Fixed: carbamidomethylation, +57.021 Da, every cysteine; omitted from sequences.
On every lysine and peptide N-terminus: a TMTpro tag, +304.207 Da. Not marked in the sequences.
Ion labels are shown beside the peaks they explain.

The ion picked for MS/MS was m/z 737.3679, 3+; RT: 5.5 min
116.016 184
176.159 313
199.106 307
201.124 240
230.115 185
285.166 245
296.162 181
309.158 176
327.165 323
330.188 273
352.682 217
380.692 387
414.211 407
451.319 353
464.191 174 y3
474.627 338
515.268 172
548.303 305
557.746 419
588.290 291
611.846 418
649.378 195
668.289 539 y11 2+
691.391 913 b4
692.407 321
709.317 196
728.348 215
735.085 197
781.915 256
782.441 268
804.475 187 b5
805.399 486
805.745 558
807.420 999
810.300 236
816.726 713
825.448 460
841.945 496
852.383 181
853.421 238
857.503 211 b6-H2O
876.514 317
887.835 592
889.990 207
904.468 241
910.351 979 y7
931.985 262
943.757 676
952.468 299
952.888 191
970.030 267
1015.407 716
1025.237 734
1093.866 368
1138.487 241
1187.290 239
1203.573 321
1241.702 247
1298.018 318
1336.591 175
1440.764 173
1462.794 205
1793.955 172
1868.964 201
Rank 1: SAVEIAPTQVTETDECR, highly likely
Mods: only the fixed ones; Elemental formula: C85[13C]7H153N23[15N]2O35S; Calculated monoisotopic mass: 2209.0857 Da; Precursor error: -1.7 ppm; Share of listed intensity explained: 14%; Bonds covered: 5 of 16; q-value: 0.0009; Source protein: Latent-transforming growth factor beta-binding protein 3 (LTBP3, Q9NS15); Protein positions: 563-579

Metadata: Sample source (organism): Homo sapiens. Conditions of this sample: run type: fraction series; material: spinal cord tissue; extract: high-pH reversed-phase peptide fraction; fraction: 43. Digestion: trypsin. The fragmentation method was HCD, and the measurements were made on Orbitrap Astral.